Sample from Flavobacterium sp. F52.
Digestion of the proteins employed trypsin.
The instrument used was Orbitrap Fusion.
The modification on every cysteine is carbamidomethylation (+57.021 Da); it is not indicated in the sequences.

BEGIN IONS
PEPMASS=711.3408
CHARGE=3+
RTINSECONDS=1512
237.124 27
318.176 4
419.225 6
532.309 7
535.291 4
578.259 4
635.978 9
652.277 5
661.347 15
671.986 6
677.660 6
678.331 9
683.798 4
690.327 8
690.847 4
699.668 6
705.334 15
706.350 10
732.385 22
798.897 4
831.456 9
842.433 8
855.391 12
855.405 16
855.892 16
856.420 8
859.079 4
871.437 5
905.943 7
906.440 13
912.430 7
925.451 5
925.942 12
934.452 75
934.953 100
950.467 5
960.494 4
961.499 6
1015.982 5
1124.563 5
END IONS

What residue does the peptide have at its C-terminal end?
K, that is, lysine.

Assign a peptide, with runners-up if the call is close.
TYGTNNTEKYEVAELTGNK
Confidence in the match: confident

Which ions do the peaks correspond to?
318.176 is y3 | 419.225 is y4 | 532.309 is y5 | 661.347 is y6 | 732.385 is y7 | 831.456 is y8 | 960.494 is y9 | 690.847 is y12++ | 905.943 is y16++ | 934.452 is y17++ | 1015.982 is y18++ | 677.660 is y18+++ | 925.451 is y17-H2O++ | 925.942 is y17-NH3++ | 237.124 is a2 | 705.334 is prec-H2O+++ | 906.440 is y16++ M+1 | 934.953 is y17++ M+1